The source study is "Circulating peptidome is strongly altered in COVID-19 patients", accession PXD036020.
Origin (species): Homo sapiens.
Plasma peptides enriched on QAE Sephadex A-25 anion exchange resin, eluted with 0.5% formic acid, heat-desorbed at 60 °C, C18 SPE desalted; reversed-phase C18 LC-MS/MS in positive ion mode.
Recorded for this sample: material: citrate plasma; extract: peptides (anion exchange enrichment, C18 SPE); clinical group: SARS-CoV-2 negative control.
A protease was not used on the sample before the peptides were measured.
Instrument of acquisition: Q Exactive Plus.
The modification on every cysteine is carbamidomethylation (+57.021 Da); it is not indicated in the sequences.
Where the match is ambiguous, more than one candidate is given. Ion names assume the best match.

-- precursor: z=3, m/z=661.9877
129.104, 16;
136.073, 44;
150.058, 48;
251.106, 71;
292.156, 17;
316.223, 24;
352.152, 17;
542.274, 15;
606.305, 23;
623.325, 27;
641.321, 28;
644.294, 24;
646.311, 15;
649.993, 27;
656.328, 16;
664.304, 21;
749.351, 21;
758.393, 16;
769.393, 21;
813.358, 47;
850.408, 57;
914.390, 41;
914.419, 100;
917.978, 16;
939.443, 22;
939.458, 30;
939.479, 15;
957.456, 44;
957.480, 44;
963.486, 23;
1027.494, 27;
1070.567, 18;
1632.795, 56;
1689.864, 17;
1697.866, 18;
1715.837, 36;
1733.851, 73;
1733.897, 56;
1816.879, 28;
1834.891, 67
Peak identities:
* 136.07 = immonium Y
* 150.06 = y1
* 251.11 = b2
* 352.15 = y3
* 623.33 = b5-H2O
* 641.32 = b5
* 769.39 = b6
* 813.36 = y7
* 850.41 = y8-CH4SO
* 914.42 = y8
* 939.46 = b8-H2O
* 957.46 = b8
* 963.49 = y9-CH4SO
* 1027.49 = y9
* 1070.57 = b9
* 1632.80 = b14
* 1715.84 = b15-H2O
* 1733.85 = b15
* 1816.88 = b16-H2O
* 1834.89 = b16
Peptide call: YSYKVQSTITSRM(ox)ATTM
P(correct): 99%
PTMs: oxidation on M13
Formula: C84H138N22O29S2
Calculated monoisotopic mass: 1982.9441 Da
Precursor neutral mass: 1982.941 Da
Residues the ladder does not order: Y1-S2, Y3-V5, S7-T8, S11-A14